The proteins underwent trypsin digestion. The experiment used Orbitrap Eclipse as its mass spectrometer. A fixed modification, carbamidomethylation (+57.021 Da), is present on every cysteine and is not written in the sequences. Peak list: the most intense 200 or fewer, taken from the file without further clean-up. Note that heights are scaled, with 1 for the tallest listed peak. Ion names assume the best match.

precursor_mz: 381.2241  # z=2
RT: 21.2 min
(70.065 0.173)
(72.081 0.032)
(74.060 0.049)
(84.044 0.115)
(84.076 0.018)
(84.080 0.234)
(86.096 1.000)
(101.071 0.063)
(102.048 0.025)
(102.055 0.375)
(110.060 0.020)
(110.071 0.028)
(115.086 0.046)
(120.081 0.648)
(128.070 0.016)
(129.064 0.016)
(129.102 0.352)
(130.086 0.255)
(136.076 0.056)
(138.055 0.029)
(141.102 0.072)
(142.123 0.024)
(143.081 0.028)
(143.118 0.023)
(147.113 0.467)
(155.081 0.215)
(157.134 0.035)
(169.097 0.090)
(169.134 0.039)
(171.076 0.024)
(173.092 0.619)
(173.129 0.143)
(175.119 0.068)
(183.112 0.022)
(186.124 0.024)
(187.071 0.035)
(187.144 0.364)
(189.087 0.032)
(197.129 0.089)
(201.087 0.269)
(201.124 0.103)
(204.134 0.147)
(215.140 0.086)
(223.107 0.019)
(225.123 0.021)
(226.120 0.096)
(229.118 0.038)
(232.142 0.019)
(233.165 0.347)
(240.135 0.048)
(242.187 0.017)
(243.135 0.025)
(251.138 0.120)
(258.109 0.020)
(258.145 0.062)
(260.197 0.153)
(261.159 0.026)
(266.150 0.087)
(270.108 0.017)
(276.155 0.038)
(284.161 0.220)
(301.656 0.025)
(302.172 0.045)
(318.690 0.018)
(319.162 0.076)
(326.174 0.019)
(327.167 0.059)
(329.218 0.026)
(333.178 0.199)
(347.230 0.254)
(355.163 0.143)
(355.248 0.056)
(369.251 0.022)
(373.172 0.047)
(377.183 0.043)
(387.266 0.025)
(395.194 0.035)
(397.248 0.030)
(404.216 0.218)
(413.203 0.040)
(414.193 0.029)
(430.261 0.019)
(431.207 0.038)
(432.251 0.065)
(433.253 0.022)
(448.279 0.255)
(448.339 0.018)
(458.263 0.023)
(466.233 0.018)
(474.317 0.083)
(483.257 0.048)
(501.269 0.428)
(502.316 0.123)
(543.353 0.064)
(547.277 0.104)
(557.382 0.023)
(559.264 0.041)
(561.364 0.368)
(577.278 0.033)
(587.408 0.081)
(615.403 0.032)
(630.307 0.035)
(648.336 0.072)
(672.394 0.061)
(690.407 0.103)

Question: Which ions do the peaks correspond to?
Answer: 147.113 y1 +K, 260.197 y2 +L, 347.230 y3 +S, 448.279 y4 +T, 561.364 y5 +L, 690.407 y6 +E, 201.087 b2 +AE, 129.102 y1-H2O, 130.086 y1-NH3, 242.187 y2-H2O, 329.218 y3-H2O, 543.353 y5-H2O, 672.394 y6-H2O, 173.092 a2, 284.161 internal LTS-H2O, 302.172 internal LTS, 74.060 immonium T, 84.044 immonium E-H2O, 84.080 immonium K-NH3, 86.096 immonium L/I, 102.055 immonium E

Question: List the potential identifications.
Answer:
- AELTSLK, almost certain, 99%
Likely co-fragmented peptide: LFPAGEK (2+), giving 261.159 b2, 276.155 y2, 333.178 y3, 404.216 y4, 501.269 y5, 648.336 y6